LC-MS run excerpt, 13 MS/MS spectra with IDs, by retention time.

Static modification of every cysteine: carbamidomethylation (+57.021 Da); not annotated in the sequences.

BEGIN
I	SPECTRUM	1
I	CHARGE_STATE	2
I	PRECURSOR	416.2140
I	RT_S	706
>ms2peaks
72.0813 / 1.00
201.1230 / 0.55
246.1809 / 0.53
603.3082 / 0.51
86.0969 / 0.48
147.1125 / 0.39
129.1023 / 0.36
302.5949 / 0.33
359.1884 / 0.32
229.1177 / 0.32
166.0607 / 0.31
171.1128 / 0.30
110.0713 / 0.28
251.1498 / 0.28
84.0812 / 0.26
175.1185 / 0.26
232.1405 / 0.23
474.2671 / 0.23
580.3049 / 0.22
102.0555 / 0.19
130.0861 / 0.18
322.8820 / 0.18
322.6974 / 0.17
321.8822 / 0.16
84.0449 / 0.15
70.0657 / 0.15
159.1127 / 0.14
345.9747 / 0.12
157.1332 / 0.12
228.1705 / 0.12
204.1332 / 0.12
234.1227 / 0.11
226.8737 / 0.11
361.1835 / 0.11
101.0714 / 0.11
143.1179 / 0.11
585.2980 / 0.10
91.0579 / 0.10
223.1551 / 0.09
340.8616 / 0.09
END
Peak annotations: imm(V) (72.0813), imm(E-H2O) (84.0449), imm(L/I) (86.0969), imm(E) (102.0555), y1+ (175.1185), a2+ (201.1230), b2+ (229.1177), y2+ (232.1405), y3+ (361.1835), y4+ (474.2671), y5-H2O+ (585.2980), y5+ (603.3082)
Top hit: VEELEGR (prob. 99%)
Theoretical neutral mass: 830.4134 Da; Mass error: +0.1 ppm; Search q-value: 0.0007; Protein match: Adenylate kinase (ADK1, A0A1L9UN09); Protein's organism: Aspergillus brasiliensis; Precursor neutral mass: 830.413 Da

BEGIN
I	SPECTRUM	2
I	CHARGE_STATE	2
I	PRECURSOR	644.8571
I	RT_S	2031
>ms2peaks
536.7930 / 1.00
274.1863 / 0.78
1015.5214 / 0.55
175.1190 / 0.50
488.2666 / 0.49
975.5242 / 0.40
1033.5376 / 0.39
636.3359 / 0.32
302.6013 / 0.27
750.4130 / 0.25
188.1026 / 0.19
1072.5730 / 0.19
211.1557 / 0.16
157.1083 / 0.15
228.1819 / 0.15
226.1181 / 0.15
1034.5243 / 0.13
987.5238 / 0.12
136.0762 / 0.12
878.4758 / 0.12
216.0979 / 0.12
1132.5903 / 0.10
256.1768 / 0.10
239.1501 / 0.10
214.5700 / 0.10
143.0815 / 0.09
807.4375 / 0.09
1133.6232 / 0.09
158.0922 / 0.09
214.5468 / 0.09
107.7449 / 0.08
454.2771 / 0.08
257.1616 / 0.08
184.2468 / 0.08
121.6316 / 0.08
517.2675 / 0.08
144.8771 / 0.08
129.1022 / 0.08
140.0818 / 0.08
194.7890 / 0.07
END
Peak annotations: y1-H2O+ (157.1083), y1-NH3+ (158.0922), y1+ (175.1190), a2+ (228.1819), b2-NH3+ (239.1501), b2+ (256.1768), y2-NH3+ (257.1616), y2+ (274.1863), y9++ (517.2675), parent-NH3++ (636.3359), y7+ (807.4375), a9+ (987.5238), b9+ (1015.5214), y9+ (1033.5376), y10+ (1132.5903)
Top hit: RVPEFIGSEVR (prob. 99%)
Theoretical neutral mass: 1287.6935 Da; Mass error: +4.7 ppm; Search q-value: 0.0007; Protein match: mitochondrial processing peptidase (ASPBRDRAFT_52481, A0A1L9URW4); Protein's organism: Aspergillus brasiliensis; Precursor neutral mass: 1287.700 Da
Another precursor seems to contribute: NTPPQGEIYIR/2 at m/z 644.34, with b2+ (216.0979), y6+ (750.4130), y7+ (878.4758), y8+ (975.5242), y9+ (1072.5730)

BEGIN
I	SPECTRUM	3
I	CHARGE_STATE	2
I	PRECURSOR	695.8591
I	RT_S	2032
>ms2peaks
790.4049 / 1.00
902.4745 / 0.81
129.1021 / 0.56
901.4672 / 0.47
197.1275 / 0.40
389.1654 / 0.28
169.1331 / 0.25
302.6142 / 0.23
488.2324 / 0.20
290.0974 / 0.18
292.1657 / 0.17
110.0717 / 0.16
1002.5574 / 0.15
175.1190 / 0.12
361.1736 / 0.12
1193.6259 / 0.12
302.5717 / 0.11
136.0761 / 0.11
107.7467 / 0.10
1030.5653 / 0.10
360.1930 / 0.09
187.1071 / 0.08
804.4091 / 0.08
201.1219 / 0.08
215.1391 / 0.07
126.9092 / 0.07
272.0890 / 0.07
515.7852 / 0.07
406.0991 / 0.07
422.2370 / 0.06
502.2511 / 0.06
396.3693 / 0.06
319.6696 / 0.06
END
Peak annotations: y1+ (175.1190), b3-H2O+ (272.0890), b3+ (290.0974), a4+ (361.1736), b4+ (389.1654), b5+ (488.2324), y8+ (790.4049), y10+ (1002.5574)
Top hit: SSDVVIPSGSTVSR (prob. 90%)
Theoretical neutral mass: 1389.7100 Da; Mass error: -4.5 ppm; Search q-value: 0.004; Protein match: CENP-V/GFA domain-containing protein (ASPBRDRAFT_27261, A0A1L9URN6); Protein's organism: Aspergillus brasiliensis; Precursor neutral mass: 1389.704 Da

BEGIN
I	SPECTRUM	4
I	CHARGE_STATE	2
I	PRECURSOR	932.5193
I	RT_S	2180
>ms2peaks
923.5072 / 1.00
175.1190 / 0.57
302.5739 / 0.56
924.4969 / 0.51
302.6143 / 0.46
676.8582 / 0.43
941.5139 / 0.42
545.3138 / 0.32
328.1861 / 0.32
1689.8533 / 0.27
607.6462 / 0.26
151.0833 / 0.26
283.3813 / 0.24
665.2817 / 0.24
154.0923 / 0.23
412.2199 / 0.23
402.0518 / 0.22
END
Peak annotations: y1+ (175.1190), b3+ (328.1861), PAKD internal (412.2199), y4+ (545.3138), y12++ (676.8582), b9+ (923.5072), y8-NH3+ (924.4969), y8+ (941.5139)
Top hit: VVEIAPAKDLPADVRDR (prob. 90%)
Theoretical neutral mass: 1863.0214 Da; Mass error: +1.4 ppm; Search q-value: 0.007; Protein match: Pyruvate carboxylase (ASPBRDRAFT_127560, A0A1L9UI34); Protein's organism: Aspergillus brasiliensis; Precursor neutral mass: 1863.024 Da

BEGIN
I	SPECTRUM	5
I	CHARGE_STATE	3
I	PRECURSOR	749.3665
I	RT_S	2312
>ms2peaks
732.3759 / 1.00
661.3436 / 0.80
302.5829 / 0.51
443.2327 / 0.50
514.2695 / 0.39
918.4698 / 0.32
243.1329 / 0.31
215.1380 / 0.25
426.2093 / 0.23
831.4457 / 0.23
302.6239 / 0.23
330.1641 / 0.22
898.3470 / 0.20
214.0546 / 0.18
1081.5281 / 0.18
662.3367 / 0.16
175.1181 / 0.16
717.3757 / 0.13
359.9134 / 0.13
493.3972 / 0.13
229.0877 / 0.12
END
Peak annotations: y1+ (175.1181), a2+ (215.1380), b2+ (243.1329), b3+ (330.1641), y4-NH3+ (426.2093), y4+ (443.2327), y5+ (514.2695), y6+ (661.3436), y7+ (732.3759), y8+ (831.4457), y9+ (918.4698), y10+ (1081.5281)
Top hit: LESPDGHKDSVYSVAFAPNGR (prob. 99%)
Theoretical neutral mass: 2245.0764 Da; Mass error: +0.6 ppm; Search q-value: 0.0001; Protein match: Transcriptional repressor Tup1 N-terminal domain-containing protein (ASPBRDRAFT_77492, A0A1L9UC97); Protein's organism: Aspergillus brasiliensis; Precursor neutral mass: 2245.078 Da

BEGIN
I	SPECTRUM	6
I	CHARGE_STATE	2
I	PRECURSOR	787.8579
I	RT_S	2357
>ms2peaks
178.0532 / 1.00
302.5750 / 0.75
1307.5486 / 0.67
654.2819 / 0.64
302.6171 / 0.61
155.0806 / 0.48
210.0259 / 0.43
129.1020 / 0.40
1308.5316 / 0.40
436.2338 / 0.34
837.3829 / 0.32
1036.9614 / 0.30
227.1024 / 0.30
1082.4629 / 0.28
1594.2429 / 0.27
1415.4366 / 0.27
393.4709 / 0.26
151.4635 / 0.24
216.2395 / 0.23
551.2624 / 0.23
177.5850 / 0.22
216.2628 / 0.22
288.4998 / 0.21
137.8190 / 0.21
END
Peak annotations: b2+ (155.0806), y3+ (436.2338), y4+ (551.2624), y12++ (654.2819), y8+ (837.3829), y12+ (1307.5486)
Top hit: GPLPEDEGTGADNFR (prob. 90%)
Theoretical neutral mass: 1573.7009 Da; Mass error: +0.2 ppm; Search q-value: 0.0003; Protein match: Urease (ASPBRDRAFT_474648, A0A1L9UU29); Protein's organism: Aspergillus brasiliensis; Precursor neutral mass: 1573.701 Da

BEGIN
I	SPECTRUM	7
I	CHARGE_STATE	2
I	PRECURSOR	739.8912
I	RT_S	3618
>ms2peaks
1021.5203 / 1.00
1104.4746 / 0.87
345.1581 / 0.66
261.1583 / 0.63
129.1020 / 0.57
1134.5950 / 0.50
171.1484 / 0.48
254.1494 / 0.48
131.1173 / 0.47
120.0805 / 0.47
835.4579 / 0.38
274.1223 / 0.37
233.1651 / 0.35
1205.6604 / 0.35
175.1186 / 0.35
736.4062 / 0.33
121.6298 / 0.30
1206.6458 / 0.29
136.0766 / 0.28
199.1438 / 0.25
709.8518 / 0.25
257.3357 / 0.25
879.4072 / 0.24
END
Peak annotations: imm(Y) (136.0766), y1+ (175.1186), b2+ (274.1223), b3+ (345.1581), y6+ (736.4062), y7+ (835.4579), y9+ (1021.5203), y10+ (1134.5950), y11+ (1205.6604)
Top hit: ICAIGEVGEIYVR (prob. 90%)
Theoretical neutral mass: 1477.7599 Da; Mass error: +5.4 ppm; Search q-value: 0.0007; Protein match: Alpha-aminoadipate reductase (ASPBRDRAFT_30764, A0A1L9UH52); Protein's organism: Aspergillus brasiliensis; Precursor neutral mass: 1477.768 Da

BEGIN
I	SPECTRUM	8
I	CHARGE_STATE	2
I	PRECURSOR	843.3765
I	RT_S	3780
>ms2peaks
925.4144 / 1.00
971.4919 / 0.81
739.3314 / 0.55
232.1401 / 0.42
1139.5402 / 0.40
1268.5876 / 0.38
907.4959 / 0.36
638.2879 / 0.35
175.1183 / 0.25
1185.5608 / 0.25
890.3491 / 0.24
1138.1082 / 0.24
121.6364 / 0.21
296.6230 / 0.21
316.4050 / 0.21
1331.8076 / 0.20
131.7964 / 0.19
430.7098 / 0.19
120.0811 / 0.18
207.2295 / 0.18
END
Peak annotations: imm(F) (120.0811), y1+ (175.1183), y2+ (232.1401), y6+ (638.2879), y7+ (739.3314), y8+ (925.4144), y10+ (1139.5402), y11+ (1268.5876)
Top hit: SGSDAETLWTGSFDGR (prob. 90%)
Theoretical neutral mass: 1684.7329 Da; Mass error: +3.3 ppm; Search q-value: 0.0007; Protein match: Integral membrane bound transporter domain-containing protein (ASPBRDRAFT_117004, A0A1L9UUZ8); Protein's organism: Aspergillus brasiliensis; Precursor neutral mass: 1684.738 Da

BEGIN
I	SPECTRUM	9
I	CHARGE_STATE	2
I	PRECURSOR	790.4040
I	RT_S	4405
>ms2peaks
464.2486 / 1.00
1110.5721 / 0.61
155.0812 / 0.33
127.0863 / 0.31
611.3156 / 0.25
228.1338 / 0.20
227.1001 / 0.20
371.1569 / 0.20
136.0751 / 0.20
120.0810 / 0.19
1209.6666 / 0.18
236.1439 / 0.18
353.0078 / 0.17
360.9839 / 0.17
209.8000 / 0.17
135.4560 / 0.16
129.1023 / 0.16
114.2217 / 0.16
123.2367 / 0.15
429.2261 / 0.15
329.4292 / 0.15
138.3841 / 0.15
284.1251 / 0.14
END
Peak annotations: imm(F) (120.0810), a2+ (127.0863), y1-H2O+ (129.1023), imm(Y) (136.0751), b2+ (155.0812), PE internal (227.1001), b3+ (284.1251), b4+ (371.1569), y4+ (464.2486), y5+ (611.3156), y10+ (1110.5721), y11+ (1209.6666)
Top hit: GPESVGLDITFPGYK (prob. 90%)
Theoretical neutral mass: 1578.7930 Da; Mass error: +0.3 ppm; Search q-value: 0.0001; Protein match: alpha-glucosidase (ASPBRDRAFT_130580, A0A1L9UCF5); Protein's organism: Aspergillus brasiliensis; Precursor neutral mass: 1578.793 Da

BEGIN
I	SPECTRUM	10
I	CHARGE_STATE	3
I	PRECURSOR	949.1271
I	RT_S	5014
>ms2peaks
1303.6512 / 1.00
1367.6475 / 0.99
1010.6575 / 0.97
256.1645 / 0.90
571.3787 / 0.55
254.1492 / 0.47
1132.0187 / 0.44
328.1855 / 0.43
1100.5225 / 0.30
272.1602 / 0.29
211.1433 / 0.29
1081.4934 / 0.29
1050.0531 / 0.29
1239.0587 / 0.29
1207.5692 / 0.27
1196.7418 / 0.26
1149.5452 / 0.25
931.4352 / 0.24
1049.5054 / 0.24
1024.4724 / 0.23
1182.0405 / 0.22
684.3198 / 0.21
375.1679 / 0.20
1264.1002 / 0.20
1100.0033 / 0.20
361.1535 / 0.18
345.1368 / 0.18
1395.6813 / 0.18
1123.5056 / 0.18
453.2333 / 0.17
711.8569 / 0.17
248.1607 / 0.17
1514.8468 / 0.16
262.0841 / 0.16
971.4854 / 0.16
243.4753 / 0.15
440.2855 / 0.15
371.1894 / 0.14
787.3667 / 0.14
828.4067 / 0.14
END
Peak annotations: b3+ (256.1645), VLD internal (328.1855), y13++ (684.3198), y17++ (931.4352), y8+ (971.4854), y18++ (1024.4724), y19++ (1081.4934), y20-NH3++ (1123.5056), y20++ (1132.0187), y22++ (1239.0587), y13-CH4SO+ (1303.6512), y13+ (1367.6475)
Top hit: GVVLDVTNWLDEHPGGANALFNFM(ox)GR (prob. 90%)
Theoretical neutral mass: 2844.3653 Da; Mass error: -2.1 ppm; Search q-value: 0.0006; Protein match: fumarate reductase (NADH) (ASPBRDRAFT_43079, A0A1L9UJ02); Protein's organism: Aspergillus brasiliensis; Precursor neutral mass: 2844.359 Da
Another precursor seems to contribute: GTIVM(ox)NLLSDAAQSETWPTLKPLITK/3 at m/z 948.51, with y2+ (248.1607), b3+ (272.1602), y5+ (571.3787), y9+ (1010.6575), y10+ (1196.7418)

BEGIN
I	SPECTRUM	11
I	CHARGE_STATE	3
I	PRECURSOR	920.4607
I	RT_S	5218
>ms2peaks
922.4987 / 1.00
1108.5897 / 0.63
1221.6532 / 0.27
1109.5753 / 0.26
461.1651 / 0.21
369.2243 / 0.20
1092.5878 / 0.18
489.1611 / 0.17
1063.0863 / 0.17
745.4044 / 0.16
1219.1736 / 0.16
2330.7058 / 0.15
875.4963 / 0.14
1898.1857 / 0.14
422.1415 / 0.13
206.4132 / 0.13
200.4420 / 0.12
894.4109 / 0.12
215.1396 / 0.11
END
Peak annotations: y3+ (369.2243), b4-NH3+ (489.1611), y15++ (875.4963), y8+ (922.4987), y18++ (1063.0863), y9+ (1108.5897), y10+ (1221.6532)
Top hit: QDDFEFDILDATKIWPEDLVPPR (prob. 90%)
Theoretical neutral mass: 2758.3490 Da; Mass error: +4.1 ppm; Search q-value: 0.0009; Protein match: Catalase (ASPBRDRAFT_130627, A0A1L9UD77); Protein's organism: Aspergillus brasiliensis; Precursor neutral mass: 2758.360 Da

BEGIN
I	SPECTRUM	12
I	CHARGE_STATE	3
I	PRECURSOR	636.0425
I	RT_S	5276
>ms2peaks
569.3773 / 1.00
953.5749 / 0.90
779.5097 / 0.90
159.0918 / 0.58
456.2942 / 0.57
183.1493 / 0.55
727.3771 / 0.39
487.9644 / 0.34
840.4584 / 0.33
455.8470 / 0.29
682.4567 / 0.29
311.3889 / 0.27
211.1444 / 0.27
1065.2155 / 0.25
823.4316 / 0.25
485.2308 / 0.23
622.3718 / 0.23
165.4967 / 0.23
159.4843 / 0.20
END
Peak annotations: imm(W) (159.0918), PI-CO internal (183.1493), PI internal (211.1444), y4+ (456.2942), y5+ (569.3773), y6+ (682.4567), b6+ (727.3771), y7+ (779.5097), b7-NH3+ (823.4316), b7+ (840.4584), y9+ (953.5749)
Top hit: LAWLENILSSPIIAPIR (prob. 90%)
Theoretical neutral mass: 1905.1088 Da; Mass error: -1.6 ppm; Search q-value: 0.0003; Protein match: PhoD-like phosphatase domain-containing protein (ASPBRDRAFT_54107, A0A1L9UR14); Protein's organism: Aspergillus brasiliensis; Precursor neutral mass: 1905.106 Da

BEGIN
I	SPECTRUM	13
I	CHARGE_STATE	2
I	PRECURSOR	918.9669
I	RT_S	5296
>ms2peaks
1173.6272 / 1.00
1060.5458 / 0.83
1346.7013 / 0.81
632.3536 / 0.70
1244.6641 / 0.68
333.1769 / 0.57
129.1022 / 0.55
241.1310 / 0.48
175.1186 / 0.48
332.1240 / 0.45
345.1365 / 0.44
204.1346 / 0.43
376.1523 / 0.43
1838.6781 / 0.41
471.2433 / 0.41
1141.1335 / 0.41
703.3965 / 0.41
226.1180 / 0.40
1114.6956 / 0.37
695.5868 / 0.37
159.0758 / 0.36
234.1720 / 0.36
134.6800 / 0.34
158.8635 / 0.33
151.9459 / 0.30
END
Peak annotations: y1-H2O+ (129.1022), SA internal (159.0758), y2+ (204.1346), b3-H2O+ (332.1240), y3+ (333.1769), DSAA internal (345.1365), LEEV internal (471.2433), y6+ (632.3536), y7+ (703.3965), y10+ (1060.5458), y11+ (1173.6272), y12+ (1244.6641)
Top hit: FDSAATALEEVASLVEGK (prob. 90%)
Theoretical neutral mass: 1835.9153 Da; Mass error: +2.2 ppm; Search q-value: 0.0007; Protein match: Nucleolar protein 58 (ASPBRDRAFT_116204, A0A1L9UW21); Protein's organism: Aspergillus brasiliensis; Precursor neutral mass: 1835.919 Da

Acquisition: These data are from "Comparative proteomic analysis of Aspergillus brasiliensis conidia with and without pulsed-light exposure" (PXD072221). The sample was obtained from Aspergillus brasiliensis CBS 101740. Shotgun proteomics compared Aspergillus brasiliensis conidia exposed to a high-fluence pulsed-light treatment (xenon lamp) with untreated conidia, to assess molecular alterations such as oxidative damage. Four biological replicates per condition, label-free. Recorded for this sample: strain: CBS 101740; material: conidia; treatment: untreated control; dose: 0 J/cm2. Protease: trypsin. Recorded on Q Exactive HF.